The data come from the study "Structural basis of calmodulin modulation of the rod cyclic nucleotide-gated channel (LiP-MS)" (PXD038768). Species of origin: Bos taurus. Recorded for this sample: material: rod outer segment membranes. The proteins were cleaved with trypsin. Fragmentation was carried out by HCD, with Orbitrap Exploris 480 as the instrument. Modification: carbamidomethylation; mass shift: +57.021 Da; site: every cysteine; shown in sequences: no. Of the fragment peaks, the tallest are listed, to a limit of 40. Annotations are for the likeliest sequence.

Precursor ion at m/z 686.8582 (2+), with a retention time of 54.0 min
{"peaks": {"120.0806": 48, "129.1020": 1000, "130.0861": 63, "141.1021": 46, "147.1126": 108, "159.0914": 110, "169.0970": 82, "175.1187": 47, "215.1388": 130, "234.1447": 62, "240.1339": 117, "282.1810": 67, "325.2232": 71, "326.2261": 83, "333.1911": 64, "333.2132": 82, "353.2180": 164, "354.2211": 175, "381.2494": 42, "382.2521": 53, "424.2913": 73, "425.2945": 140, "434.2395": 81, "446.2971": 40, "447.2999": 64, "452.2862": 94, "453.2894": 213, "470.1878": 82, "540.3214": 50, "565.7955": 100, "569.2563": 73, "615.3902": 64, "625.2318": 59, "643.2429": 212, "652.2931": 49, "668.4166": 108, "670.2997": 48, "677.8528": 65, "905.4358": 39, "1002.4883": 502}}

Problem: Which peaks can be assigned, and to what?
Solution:
- 147.11: y1+
- 333.19: y2+
- 434.24: y3+
- 905.44: y7+
- 1002.49: y8+
- 565.80: y9++
- 129.10: y1-H2O+
- 130.09: y1-NH3+
- 353.22: b3-H2O+
- 215.14: a2+
- 677.85: precursor-H2O++
- 470.19: int(PNEE)
- 569.26: int(PNEEV)
- 670.30: int(PNEEVT)
- 159.09: imm. W

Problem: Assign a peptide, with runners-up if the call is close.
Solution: ELKPNEEVTWK
Estimated probability: 99%